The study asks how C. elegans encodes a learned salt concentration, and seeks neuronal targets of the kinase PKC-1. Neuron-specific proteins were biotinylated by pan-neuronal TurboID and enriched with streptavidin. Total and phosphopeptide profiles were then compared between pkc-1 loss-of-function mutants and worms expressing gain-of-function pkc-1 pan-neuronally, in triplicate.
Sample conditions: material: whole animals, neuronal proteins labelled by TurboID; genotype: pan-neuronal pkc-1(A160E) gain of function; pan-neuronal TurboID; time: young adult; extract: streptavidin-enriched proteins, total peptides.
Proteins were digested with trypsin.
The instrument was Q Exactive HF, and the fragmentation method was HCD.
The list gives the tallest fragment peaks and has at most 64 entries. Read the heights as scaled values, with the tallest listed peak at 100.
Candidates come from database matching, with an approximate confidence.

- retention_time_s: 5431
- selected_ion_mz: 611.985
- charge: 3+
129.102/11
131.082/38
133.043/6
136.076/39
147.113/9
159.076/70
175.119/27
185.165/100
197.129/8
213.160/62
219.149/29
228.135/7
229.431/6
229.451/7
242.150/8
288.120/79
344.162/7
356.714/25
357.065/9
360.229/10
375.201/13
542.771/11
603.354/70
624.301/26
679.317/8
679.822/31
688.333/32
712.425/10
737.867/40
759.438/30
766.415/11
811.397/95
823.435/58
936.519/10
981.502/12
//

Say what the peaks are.
175.119: y1 +R
712.425: y6
356.714: y6^2
542.771: y9^2 +C(cam)PD
624.301: y10^2 +Y
688.333: y11^2 +Q
737.867: y12^2 +V
811.397: y13^2 +F
213.160: b2 +VI
360.229: b3 +F
679.317: y11-18^2
679.822: y11-17^2
185.165: a2
197.129: int PV
228.135: int VQ
375.201: int FVQ
133.043: immonium C(cam)
136.076: immonium Y

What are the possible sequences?
VIFVQYC(cam)PDNAPVRR [0.99]
Further peaks fit a co-eluting peptide: SAEIGYPVM(ox)LK [z=2] - y1 147.113, b2 159.076, b3 288.120, y5 603.354, y6 766.415, y7 823.435, y8 936.519